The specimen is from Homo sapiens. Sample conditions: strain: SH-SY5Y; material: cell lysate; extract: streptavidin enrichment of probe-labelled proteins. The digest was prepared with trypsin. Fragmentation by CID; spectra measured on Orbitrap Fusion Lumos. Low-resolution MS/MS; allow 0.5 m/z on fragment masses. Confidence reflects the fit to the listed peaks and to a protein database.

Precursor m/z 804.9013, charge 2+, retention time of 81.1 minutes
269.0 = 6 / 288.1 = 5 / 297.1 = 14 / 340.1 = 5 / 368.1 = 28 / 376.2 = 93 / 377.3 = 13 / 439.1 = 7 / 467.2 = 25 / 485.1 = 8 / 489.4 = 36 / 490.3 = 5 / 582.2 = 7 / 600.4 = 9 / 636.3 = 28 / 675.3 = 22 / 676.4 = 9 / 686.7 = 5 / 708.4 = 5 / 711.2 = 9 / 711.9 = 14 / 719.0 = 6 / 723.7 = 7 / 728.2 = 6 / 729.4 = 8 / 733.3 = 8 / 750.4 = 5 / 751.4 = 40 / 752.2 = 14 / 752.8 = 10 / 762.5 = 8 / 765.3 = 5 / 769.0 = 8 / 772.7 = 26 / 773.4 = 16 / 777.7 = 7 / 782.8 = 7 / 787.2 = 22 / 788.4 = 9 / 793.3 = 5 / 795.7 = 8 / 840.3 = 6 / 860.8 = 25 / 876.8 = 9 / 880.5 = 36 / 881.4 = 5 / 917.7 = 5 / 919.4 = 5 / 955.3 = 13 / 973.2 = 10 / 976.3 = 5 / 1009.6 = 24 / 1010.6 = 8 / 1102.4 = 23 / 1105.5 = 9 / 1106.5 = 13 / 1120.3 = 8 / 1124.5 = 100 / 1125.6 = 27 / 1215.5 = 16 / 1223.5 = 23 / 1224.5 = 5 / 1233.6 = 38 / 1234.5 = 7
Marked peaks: y1 +K(+229.16) (376.2); y2 +I (489.4); y3 +F (636.3); y4 +D (751.4); y5 +E (880.5); y6 +E (1009.6); y7 +D (1124.5); y8 +V (1223.5); y11^2+ +AGA (711.9); b6 (485.1); b7 +D (600.4); b10 +EED (973.2); b11 +F (1120.3); b12 +I (1233.6); y7-18 (1106.5); b4-18 (297.1); b5-18 (368.1); b6-18 (467.2); b7-18 (582.2); b9-18 (840.3); b10-18 (955.3); b11-18 (1102.4); b12-18 (1215.5); prec-18^2+ (795.7); y1 isotope (377.3); y2 isotope (490.3); y5 isotope (881.4); y6 isotope (1010.6); y7 isotope (1125.6); y8 isotope (1224.5); b12 isotope (1234.5)
Assignment: EGAGAVDEEDFIK(+229.16) (confidence 99%)
Explained intensity: 69% | From protein: CLIP-associating protein 1 (CLASP1, Q7Z460) | Protein positions: 292-304 | Observed mass: 1607.788 Da